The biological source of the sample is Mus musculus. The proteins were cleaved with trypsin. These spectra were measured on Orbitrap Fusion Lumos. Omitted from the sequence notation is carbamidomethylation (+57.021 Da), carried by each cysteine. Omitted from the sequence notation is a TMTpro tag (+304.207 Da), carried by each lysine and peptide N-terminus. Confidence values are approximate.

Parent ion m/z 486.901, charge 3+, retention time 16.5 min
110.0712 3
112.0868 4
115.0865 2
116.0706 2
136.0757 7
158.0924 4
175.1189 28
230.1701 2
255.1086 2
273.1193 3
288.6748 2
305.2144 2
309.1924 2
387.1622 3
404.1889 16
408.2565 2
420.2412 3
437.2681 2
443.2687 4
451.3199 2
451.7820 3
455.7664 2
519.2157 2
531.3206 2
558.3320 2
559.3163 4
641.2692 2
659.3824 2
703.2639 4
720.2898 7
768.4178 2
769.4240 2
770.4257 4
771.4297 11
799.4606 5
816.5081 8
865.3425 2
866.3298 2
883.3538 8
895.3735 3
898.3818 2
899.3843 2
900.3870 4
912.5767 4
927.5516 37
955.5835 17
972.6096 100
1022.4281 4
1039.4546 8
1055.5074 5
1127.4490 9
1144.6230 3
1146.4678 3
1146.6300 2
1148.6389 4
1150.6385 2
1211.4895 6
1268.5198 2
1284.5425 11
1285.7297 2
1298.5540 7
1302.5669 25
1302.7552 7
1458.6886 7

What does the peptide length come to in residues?
The peptide is 9 residues long.

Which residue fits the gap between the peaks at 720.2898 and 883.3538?
With a residue mass of 163.0633, tyrosine (Y) matches the gap of 163.0640.

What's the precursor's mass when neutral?
(m/z − 1.00728) × 3 = 1457.681 Da.

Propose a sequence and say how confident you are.
DRYNSDNDR
Certainty: 99%

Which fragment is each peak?
112.0868 Imm-R-NH3; 136.0757 Imm-Y; 158.0924 y1-NH3+; 175.1189 y1+; 273.1193 y2-NH3+; 288.6748 b2++; 305.2144 intact tag; 387.1622 y3-NH3+; 404.1889 y3+; 420.2412 b1+; 519.2157 y4+; 558.3320 b2-H2O+; 559.3163 b2-NH3+; 703.2639 y6-NH3+; 720.2898 y6+; 865.3425 y7-H2O+; 866.3298 y7-NH3+; 883.3538 y7+; 1022.4281 y8-NH3+; 1039.4546 y8+; 1055.5074 b6+; 1458.6886 p+

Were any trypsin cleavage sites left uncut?
Yes: after R2 (1 in all).